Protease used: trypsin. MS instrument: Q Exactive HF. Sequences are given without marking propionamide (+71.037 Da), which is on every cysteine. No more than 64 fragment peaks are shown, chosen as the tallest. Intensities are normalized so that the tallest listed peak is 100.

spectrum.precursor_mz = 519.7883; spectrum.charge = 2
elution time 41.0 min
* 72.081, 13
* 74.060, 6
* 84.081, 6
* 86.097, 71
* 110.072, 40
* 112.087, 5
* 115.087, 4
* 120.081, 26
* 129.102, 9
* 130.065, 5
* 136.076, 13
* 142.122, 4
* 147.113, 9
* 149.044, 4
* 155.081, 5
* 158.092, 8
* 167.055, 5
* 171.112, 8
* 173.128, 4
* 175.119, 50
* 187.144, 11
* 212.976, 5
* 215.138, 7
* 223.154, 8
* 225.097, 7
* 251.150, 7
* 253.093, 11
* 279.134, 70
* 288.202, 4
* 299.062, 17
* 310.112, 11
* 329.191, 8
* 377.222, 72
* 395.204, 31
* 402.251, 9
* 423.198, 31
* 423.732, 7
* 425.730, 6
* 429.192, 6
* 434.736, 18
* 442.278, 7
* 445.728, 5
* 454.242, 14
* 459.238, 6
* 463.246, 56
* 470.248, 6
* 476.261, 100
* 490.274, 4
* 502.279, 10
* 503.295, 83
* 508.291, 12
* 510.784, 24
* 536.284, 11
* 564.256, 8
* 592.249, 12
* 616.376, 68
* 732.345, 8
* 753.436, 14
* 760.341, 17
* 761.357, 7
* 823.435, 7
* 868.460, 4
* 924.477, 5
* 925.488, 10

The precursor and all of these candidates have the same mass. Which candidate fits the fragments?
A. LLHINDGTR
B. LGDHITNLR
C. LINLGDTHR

B

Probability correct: 99%
Fragment matches: 503.30 is y4; 377.22 is y6++; 86.10 is imm(L/I); 616.38 is y5; 463.25 is y8++; 175.12 is y1; 110.07 is imm(H); 395.20 is a4; 423.20 is b4; 510.78 is prec-H2O++; 434.74 is y7++; 454.24 is y8-H2O++; 753.44 is y6; 508.29 is a5; 536.28 is b5; 253.09 is internal DH; 187.14 is internal IT-CO; 310.11 is internal GDH; 925.49 is y8; 402.25 is y3; 171.11 is b2; 223.15 is internal HI-CO; 158.09 is y1-NH3; 225.10 is internal DH-CO; 215.14 is internal IT; 251.15 is internal HI; 423.73 is b8-H2O++; 425.73 is y7-H2O++; 74.06 is imm(T); 112.09 is imm(R-NH3); 288.20 is y2; 868.46 is y7